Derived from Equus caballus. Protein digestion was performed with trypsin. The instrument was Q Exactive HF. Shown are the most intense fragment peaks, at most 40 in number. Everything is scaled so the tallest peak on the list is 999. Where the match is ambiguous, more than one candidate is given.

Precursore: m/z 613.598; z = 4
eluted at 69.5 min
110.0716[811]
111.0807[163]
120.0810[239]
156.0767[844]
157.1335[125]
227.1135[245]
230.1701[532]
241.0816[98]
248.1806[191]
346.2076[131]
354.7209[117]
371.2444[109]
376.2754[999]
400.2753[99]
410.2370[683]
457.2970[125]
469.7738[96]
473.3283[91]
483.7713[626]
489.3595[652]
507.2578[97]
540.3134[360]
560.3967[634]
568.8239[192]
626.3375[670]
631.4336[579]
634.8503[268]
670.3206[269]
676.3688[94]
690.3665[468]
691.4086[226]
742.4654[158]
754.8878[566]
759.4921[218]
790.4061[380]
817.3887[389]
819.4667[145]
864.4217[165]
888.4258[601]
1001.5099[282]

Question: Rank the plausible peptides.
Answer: (+229.16)-AVGPHQFLGDQEAIQAAIK(+229.16)
How sure: 99%

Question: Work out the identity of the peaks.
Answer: 376.28 [y(1)] | 489.36 [y(2)] | 560.40 [y(3)] | 631.43 [y(4)] | 759.49 [y(5)] | 400.28 [b(2)] | 457.30 [b(3)] | 691.41 [b(5)] | 346.21 [b(5)++] | 819.47 [b(6)] | 410.24 [b(6)++] | 483.77 [b(7)++] | 540.31 [b(8)++] | 568.82 [b(9)++] | 626.34 [b(10)++] | 690.37 [b(11)++] | 754.89 [b(12)++] | 790.41 [b(13)++] | 742.47 [y(5)-NH3] | 110.07 [immonium H] | 120.08 [immonium F] | 230.17 [cleaved tag]

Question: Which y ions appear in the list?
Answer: y1, y2, y3, y4 and y5.

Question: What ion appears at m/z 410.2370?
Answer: m/z 410.2370 = b(6)++; the first 6 residues (AVGPHQ), charge 2+.

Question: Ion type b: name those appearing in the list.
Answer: b2, b3, b5, b6, b7, b8, b9, b10, b11, b12 and b13.

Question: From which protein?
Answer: phosphoglycerate mutase (2,3-diphosphoglycerate-dependent) (K9KDK1), residues 153 to 171.